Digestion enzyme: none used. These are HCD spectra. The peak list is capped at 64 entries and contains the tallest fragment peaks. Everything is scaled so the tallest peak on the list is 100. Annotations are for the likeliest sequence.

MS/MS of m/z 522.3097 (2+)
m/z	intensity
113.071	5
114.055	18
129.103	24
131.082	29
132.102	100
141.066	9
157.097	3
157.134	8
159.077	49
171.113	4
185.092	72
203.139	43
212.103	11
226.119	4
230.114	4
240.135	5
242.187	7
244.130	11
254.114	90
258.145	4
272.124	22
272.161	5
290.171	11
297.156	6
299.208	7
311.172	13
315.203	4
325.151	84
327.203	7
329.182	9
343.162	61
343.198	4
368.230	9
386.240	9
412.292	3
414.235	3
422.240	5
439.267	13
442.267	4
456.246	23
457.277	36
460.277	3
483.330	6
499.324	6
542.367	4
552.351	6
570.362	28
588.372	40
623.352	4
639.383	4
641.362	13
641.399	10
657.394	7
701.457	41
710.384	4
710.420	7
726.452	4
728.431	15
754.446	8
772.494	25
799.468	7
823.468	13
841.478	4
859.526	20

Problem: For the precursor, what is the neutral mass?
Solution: Using (m/z − 1.00728) × 2, the mass is 1042.605 Da.

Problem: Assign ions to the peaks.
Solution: {"114.055": "b1", "131.082": "int. AS-CO", "132.102": "y1", "141.066": "int. AS-H2O", "157.097": "a2", "159.077": "int. AS", "171.113": "int. GL", "185.092": "b2", "203.139": "y2", "212.103": "int. ASA-H2O", "230.114": "int. ASA", "240.135": "int. GLS-H2O", "242.187": "int. IK", "244.130": "a3", "254.114": "b3-H2O", "258.145": "int. GLS", "272.124": "b3", "272.161": "y3-H2O", "290.171": "y3", "299.208": "int. IKG", "325.151": "b4-H2O", "329.182": "int. GLSA", "343.162": "b4", "343.198": "int. ASAI", "386.240": "int. KGLS", "412.292": "int. IKGL", "442.267": "y5-H2O", "456.246": "b5", "460.277": "y5", "570.362": "y6-H2O", "588.372": "y6", "623.352": "b7-H2O", "641.362": "b7", "701.457": "y7", "726.452": "a8", "754.446": "b8", "772.494": "y8", "823.468": "b9-H2O", "841.478": "b9", "859.526": "y9"}

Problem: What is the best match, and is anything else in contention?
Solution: (ac)-AASAIKGLSAL (confidence 0.99)